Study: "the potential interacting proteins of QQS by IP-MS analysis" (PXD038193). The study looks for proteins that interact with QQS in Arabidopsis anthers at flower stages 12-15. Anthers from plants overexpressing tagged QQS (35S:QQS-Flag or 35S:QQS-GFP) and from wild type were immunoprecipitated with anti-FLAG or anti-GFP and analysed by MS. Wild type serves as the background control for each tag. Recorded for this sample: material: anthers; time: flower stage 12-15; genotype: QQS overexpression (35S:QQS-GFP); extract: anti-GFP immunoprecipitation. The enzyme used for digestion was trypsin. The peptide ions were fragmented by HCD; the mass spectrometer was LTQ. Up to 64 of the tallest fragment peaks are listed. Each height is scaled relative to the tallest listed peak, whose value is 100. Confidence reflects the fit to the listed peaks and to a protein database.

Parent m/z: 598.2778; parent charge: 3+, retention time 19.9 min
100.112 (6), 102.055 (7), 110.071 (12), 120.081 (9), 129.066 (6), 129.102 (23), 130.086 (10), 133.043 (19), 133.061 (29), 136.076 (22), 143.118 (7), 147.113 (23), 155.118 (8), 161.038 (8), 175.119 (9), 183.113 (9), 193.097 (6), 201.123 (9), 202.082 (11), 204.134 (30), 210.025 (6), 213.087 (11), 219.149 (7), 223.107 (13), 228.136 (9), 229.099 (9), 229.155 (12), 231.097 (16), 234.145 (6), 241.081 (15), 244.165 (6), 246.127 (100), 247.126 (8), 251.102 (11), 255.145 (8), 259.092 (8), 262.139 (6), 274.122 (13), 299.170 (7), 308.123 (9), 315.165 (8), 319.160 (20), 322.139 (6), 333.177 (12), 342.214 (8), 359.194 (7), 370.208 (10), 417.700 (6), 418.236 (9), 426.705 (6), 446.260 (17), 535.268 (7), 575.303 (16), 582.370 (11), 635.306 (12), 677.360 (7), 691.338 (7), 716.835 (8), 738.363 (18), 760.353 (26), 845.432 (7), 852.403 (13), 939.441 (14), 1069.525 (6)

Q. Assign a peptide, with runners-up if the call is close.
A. C[Carbamidomethyl]ISYAESHDQALVGDK (99%)

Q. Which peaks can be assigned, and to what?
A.
  102.055 imm E
  110.071 imm H
  129.102 y1-H2O+
  130.086 y1-NH3+
  133.043 a1+
  136.076 imm Y
  147.113 y1+
  246.127 a2+
  262.139 y2+
  274.122 b2+
  319.160 y3+
  322.139 int. SYA
  535.268 y10++
  635.306 y12++
  716.835 y13++
  760.353 y14++
  845.432 y8+
  1069.525 y10+